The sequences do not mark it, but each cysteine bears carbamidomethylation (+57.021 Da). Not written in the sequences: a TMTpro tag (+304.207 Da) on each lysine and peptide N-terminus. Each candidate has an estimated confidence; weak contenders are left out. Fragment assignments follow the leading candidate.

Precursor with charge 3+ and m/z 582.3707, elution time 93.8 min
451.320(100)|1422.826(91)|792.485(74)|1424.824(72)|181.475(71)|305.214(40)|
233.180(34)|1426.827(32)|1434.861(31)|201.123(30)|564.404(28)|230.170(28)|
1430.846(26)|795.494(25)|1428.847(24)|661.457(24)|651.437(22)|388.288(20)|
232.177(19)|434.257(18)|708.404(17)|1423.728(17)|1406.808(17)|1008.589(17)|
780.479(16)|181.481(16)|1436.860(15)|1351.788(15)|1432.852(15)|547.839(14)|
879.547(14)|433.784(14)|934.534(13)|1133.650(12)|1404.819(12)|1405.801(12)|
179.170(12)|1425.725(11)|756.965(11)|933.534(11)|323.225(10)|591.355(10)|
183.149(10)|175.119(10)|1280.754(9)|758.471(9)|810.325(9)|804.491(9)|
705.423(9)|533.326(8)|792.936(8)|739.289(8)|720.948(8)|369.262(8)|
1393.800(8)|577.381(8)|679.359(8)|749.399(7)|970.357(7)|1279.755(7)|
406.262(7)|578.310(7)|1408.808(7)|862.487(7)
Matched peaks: 305.214 [cleaved tag], 369.262 [b1^2], 433.784 [b2^2], 451.320 [y1], 547.839 [b4^2], 564.404 [y2], 591.355 [b5^2], 651.437 [y3], 780.479 [y4], 879.547 [y5], 1008.589 [y6]
First choice: KEVESLK, probability 99%
Modified residues: only the fixed ones
Calculated mass: 1744.0916 Da
Mass error: -0.8 ppm
Explained intensity: 22%
Cleavages seen: 6 of 6
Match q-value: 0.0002
Precursor neutral mass: 1744.090 Da

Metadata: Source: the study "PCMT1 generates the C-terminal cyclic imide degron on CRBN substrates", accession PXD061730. The study covers Homo sapiens and Mus musculus. Sample details: run type: fraction series; material: hippocampus; tmt channels: wild type and Crbn knockout mice (4 each); fraction: 10. Protein cleavage by trypsin. Acquired on Orbitrap Eclipse with HCD.